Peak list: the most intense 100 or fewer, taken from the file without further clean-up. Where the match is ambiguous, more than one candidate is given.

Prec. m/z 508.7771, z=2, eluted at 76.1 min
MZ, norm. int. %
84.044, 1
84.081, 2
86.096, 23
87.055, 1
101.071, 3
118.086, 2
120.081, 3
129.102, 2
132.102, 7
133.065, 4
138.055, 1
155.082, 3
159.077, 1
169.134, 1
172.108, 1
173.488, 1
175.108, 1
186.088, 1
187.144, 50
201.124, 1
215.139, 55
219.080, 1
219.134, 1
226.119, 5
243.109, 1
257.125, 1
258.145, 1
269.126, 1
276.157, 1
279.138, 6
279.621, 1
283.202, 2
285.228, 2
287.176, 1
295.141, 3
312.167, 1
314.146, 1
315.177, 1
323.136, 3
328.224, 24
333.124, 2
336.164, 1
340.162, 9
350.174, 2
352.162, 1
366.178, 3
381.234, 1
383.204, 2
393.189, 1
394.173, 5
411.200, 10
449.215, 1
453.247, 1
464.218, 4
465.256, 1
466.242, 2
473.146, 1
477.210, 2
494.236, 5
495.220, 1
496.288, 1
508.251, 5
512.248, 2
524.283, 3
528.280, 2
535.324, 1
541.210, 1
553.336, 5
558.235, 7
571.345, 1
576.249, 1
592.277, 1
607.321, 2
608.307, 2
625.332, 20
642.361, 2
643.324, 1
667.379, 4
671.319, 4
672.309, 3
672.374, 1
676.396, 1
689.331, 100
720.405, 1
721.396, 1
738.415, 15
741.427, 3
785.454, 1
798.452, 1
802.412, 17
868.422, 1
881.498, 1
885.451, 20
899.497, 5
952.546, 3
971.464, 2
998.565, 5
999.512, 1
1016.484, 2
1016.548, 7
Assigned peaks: y1 132.10, y2 279.14, y3 350.17, y4 464.22, y6 592.28, y7 689.33, y8 802.41, b2 215.14, b3 328.22, b6 553.34, b7 667.38, b8 738.42, b9 885.45, y6-CH4SO 528.28, y7-CH4SO 625.33, y7-NH3 672.31, b6-H2O 535.32, b8-H2O 720.41, b9-NH3 868.42, a2 187.14, prec 1016.55, int. PG 155.08, int. AN 186.09, int. AM[+15.9949] 219.08, int. PGA 226.12, int. GAN 243.11, int. ANA 257.13, int. GANA 314.15, int. NAM[+15.9949] 333.12, int. PGAN 340.16, int. PGANA 411.20, int. PGANAM[+15.9949] 558.24, Imm-L/I 86.10, Imm-N 87.06
Call: TLLPGANAM[+15.9949]L (99%)
Mods: oxidation on M9; Precursor mass error: +2.4 ppm; Explained intensity: 77%; Source protein: Structural maintenance of chromosomes protein 2 (SMC2, O95347); Protein positions: 1047-1056; Species: Homo sapiens; Order not fixed by the main ion series: T1-L2, G5-A6

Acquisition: In terms of species, the sample is from Homo sapiens. Recorded for this sample: run type: fraction series; strain: SK-N-MC expressing HLA-A*02:01; material: cells; health: Ewing sarcoma; treatment: untreated; extract: HLA class I peptides (bb7.2 immunoprecipitation); fraction: 6. These peptides were analyzed without prior protease digestion. Acquisition instrument: Orbitrap Fusion.